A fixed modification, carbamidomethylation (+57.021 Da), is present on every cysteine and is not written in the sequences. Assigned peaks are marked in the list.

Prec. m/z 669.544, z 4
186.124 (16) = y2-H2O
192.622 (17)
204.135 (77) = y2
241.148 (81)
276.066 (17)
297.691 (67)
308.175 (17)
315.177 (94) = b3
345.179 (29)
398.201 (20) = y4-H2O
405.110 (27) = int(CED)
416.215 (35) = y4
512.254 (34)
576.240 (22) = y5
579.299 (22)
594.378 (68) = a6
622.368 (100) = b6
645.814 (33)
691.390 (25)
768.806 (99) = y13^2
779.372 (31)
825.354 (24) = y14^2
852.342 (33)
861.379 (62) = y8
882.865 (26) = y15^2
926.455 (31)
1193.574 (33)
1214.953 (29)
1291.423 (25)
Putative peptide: ASRPPICEDIDECRDPSTCPDGK
Confidence in the match: 0.90
Chemical formula: C106H171N33O42S3
Theoretical neutral mass: 2674.1422 Da
Intensity explained: 56%
Bonds covered: 9 of 22
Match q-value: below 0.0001
Measured neutral mass: 2674.147 Da

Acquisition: The sample analysed here came from Mus musculus. Peptides were produced with trypsin as the protease. The data come from Q Exactive.